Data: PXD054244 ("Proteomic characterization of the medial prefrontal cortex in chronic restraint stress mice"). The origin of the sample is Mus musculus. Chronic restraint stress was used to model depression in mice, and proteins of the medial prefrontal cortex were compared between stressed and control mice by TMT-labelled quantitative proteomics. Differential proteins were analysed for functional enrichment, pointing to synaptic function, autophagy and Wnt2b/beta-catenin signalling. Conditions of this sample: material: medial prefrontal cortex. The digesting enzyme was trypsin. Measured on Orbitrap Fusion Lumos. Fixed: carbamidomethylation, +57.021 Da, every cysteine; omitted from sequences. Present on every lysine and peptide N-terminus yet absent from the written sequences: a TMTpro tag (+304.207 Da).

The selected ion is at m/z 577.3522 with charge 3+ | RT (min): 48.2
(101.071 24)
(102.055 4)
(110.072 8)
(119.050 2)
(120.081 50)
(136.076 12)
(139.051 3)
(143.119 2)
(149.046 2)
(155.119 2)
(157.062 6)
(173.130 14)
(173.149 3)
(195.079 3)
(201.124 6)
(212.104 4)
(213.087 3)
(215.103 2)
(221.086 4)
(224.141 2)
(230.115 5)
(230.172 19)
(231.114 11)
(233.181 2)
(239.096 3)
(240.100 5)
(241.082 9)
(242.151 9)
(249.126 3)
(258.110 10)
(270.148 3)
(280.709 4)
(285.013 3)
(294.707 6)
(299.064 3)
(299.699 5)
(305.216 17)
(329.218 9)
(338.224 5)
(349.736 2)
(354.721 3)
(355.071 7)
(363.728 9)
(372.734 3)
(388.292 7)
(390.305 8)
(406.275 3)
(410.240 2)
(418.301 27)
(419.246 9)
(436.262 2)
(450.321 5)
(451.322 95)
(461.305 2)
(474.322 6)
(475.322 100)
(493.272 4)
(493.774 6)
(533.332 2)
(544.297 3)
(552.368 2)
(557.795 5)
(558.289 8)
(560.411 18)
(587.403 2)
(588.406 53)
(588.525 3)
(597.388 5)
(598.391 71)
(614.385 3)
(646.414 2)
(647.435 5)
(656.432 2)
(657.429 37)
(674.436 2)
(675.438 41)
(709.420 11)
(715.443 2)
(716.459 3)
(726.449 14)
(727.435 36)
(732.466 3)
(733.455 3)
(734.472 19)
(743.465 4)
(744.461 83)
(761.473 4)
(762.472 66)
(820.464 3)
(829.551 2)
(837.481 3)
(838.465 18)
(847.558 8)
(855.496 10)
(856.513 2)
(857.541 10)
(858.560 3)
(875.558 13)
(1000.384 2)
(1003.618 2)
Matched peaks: 101.071: Q immonium; 102.055: E immonium; 120.081: F immonium; 173.130: int IS-CO; 201.124: int IS; 230.115: int QE-CO; 240.100: int QE-H2O; 242.151: int LQ; 258.110: int QE; 299.699: y2²⁺; 305.216: cleaved tag; 390.305: a1; 418.301: b1; 419.246: y4-H2O²⁺; 451.322: y1; 475.322: b2; 560.411: a3; 588.406: b3; 598.391: y2; 657.429: b4-H2O; 675.438: b4; 709.420: y3-H2O; 727.435: y3; 734.472: a5; 744.461: b5-H2O; 762.472: b5; 837.481: y4-H2O; 838.465: y4-NH3; 847.558: a6; 855.496: y4; 857.541: b6-H2O; 875.558: b6; 1003.618: b7
Proposed peptide: LGISSLQEFK [99%]
PTMs: only the fixed ones; Chemical formula: C67[13C]14H134N14[15N]4O22; Theoretical neutral mass: 1729.0271 Da; Precursor mass error: +4.4 ppm; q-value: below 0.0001; From protein: Tumor protein D52 (Tpd52, Q62393); Measured neutral mass: 1729.035 Da; Order taken from the database: none